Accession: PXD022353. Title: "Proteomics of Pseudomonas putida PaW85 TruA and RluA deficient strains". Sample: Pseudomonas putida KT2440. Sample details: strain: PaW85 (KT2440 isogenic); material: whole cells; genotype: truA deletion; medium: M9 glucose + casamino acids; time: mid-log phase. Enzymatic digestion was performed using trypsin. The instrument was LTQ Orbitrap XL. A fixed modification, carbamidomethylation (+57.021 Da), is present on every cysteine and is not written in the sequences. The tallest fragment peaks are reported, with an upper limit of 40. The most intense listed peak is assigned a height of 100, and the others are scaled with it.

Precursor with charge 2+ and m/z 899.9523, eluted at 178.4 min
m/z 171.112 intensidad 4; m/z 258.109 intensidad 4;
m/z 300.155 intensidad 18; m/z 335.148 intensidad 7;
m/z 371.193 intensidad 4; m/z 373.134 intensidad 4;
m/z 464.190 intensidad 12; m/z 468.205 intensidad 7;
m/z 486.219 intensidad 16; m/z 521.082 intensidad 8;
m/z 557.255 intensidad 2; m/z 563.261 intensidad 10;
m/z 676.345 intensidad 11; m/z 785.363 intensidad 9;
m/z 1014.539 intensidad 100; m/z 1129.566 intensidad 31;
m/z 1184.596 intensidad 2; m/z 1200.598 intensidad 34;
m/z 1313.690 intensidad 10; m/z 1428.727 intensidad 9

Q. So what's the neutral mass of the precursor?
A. 1797.890 Da, calculated as (m/z − 1.00728) × 2.

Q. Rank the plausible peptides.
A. LGEADLADPQLLVECR
Confidence: secure, 99%

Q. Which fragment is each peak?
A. y2 +CR 335.15, y3 +E 464.19, y4 +V 563.26, y5 +L 676.35, y8 +PQL 1014.54, y9 +D 1129.57, y10 +A 1200.60, y11 +L 1313.69, y12 +D 1428.73, b2 +LG 171.11, b3 +E 300.16, b4 +A 371.19, b5 +D 486.22, b8 +LAD 785.36, b5-H2O 468.21, int GEA 258.11, int GEAD 373.13

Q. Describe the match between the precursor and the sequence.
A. The deviation from the calculated m/z of 899.9538 is -1.7 ppm.

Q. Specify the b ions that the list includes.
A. b2, b3, b4, b5 and b8.

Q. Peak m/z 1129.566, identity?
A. m/z 1129.566 corresponds to y9, i.e. the last 9 residues (DPQLLVECR), charge 1+.